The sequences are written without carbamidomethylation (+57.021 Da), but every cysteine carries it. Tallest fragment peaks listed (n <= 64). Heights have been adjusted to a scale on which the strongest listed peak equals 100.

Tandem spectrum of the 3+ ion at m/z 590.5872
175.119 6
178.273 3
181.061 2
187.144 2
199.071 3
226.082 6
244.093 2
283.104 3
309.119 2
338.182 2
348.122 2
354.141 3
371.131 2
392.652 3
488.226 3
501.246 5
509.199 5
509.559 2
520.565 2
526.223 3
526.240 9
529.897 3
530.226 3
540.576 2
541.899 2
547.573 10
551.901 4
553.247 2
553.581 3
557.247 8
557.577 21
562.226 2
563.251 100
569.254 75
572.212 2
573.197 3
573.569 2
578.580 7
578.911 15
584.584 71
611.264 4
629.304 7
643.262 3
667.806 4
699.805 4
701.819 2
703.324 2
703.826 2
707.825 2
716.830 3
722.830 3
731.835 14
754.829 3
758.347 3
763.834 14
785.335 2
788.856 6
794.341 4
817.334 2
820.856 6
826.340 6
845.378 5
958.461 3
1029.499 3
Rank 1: unidentified

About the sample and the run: Species sampled: Saccharomyces cerevisiae. Conditions of this sample: run type: fraction series; material: purified MCM2-7 double hexamer-Sld3/Sld7 protein complex; treatment: BS3 crosslinking; dose: 5 mM BS3; extract: tryptic peptides, size exclusion enriched crosslinked peptides; fraction: SEC fraction 10. The proteins were cleaved with trypsin. Spectra from Orbitrap Fusion Lumos.